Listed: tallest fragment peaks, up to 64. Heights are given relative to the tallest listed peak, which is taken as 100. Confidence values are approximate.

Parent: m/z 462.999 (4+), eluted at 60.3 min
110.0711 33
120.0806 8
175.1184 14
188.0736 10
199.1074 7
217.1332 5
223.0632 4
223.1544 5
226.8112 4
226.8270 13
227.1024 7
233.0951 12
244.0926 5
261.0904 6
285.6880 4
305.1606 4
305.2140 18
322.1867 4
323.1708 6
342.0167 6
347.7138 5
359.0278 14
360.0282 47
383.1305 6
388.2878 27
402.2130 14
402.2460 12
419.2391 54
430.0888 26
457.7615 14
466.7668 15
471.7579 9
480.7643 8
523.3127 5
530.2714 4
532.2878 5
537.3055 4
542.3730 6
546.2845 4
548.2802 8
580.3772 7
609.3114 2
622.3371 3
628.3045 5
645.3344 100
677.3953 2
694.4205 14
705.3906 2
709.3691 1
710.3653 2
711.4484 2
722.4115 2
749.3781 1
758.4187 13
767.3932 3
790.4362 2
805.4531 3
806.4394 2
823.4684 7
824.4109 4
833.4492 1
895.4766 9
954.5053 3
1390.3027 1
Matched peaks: imm H 110.0711; imm F 120.0806; y1 175.1184; internal PE-CO 199.1074; internal PE 227.1024; a2 233.0951; internal EN 244.0926; b2 261.0904; y2-NH3 305.1606; cleaved tag 305.2140; y2 322.1867; y5++ 323.1708; y3 419.2391; y4-H2O 530.2714; b6++ 546.2845; y4 548.2802; internal FK(+304.21) 580.3772; y5-NH3 628.3045; y5 645.3344; internal NFK(+304.21) 694.4205; y6 758.4187; y7 895.4766; b5 954.5053
Call: MENFK(+304.21)HLPEPFR, 99%
Modifications: a TMTpro tag on K5
Formula: C79[13C]7H130N20[15N]2O21S
Monoisotopic mass: 1847.9677 Da
Backbone bonds with an ion: 8 of 11
Neutral mass: 1847.967 Da
Stretches of unproven order: M1-E2, N3-K5

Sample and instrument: Cleavage enzyme: trypsin. Source instrument: Orbitrap Fusion Lumos.